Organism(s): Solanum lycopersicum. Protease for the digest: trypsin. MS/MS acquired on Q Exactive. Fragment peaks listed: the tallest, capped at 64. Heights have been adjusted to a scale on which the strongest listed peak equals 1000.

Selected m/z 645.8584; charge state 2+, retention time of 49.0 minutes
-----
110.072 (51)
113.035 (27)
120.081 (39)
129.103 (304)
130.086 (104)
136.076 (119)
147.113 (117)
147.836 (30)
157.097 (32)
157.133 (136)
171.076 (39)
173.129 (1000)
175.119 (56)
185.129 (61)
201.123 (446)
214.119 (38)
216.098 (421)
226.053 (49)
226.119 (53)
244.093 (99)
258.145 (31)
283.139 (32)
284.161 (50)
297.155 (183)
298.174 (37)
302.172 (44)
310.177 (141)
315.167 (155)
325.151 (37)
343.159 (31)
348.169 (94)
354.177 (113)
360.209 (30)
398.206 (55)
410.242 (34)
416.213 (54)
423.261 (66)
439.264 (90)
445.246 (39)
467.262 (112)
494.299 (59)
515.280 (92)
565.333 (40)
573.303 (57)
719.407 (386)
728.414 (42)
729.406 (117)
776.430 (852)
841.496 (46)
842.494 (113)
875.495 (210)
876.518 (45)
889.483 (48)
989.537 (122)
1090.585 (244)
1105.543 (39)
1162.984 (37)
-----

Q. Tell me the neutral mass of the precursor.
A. It is 1289.702 Da, since (m/z − 1.00728) × 2 gives that value.

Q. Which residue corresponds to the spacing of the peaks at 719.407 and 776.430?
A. Observed 57.023, residue mass 57.021, matched to glycine (G).

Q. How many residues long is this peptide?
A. Residues: 13.

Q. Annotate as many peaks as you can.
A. y1 = 147.113, y2 = 310.177, y3 = 423.261, y4 = 494.299, y5 = 565.333, y7 = 719.407, y7++ = 360.209, y8 = 776.430, y9 = 875.495, y10 = 989.537, y11 = 1090.585, b2 = 201.123, b3 = 302.172, b4 = 416.213, b5 = 515.280, y1-H2O = 129.103, y1-NH3 = 130.086, b3-H2O = 284.161, b4-H2O = 398.206, a2 = 173.129, internal VG = 157.097, internal AI-CO = 157.133, internal AI = 185.129, internal NV = 214.119, internal TN = 216.098, internal PGA = 226.119, internal GPGA = 283.139, internal PGAA = 297.155, internal VTN = 315.167, internal PGAAI = 410.242, internal PGAAIY = 573.303, immonium Y = 136.076

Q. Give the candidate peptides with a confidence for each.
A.
* TVTNVGPGAAIYK (prob. 0.99)

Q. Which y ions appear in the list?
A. y1, y2, y3, y4, y5, y7, y8, y9, y10 and y11.

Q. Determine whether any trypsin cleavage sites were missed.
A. Zero.

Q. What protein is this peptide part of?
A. Subtilisin-like protease (A0A3Q7JGF7), residues 648 to 660.